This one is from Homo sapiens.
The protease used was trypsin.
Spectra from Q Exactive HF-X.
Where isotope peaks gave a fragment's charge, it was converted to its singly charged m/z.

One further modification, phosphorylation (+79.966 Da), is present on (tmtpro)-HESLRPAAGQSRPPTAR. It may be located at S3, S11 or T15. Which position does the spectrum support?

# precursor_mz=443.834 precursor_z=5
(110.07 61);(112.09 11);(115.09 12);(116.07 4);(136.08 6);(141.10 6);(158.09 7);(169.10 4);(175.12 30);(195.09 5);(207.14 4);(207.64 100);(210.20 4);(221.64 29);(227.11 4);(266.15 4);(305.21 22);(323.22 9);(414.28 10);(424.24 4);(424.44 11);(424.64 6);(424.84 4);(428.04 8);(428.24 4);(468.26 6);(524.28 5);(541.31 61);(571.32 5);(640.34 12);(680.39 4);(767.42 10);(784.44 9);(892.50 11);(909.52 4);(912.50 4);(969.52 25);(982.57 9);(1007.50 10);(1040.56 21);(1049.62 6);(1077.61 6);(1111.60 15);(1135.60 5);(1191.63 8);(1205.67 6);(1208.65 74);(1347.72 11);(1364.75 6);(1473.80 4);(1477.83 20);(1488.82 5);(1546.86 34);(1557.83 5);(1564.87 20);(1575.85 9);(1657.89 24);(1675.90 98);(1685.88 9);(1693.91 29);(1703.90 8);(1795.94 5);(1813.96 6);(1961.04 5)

Localized to S3: (tmtpro)-HES(ph)LRPAAGQSRPPTAR. Putting the modification on S3 matches y9+ at 969.52, y10+ at 1040.56 and y12+ at 1208.65; putting it on S11 does not. Ion(s) y5+ at 541.31, y9+ at 969.52 and y12+ at 1208.65: match for S3, no match for T15.

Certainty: secure, 99%
Fragment matches: y1+ +R (175.12), y5+ (541.31), y7+ +SR (784.44), y8+ +Q (912.50), y9+ +G (969.52), y10+ +A (1040.56), y11+ +A (1111.60), y12+ +P (1208.65), y13+ +R (1364.75), y14+ +L (1477.83), b1++ +(tmtpro)-H (221.64), b2+ +E (571.32), b5+ +S(ph)LR (1007.50), y1-NH3+ (158.09), y5-NH3+ (524.28), y6-NH3+ (680.39), y7-NH3+ (767.42), y12-NH3+ (1191.63), y13-NH3+ (1347.72), y15-H3PO4+ (1546.86), y16-H3PO4+ (1675.90), b3-H3PO4+ (640.34), b5-H3PO4+ (909.52), b7-H3PO4+ (1077.61), b9-H3PO4+ (1205.67), a1+ (414.28), precursor-H3PO4^5 (424.24), int(PA-CO) (141.10), int(PA) (169.10), Imm-H (110.07), Imm-R-NH3 (112.09), intact tag (305.21)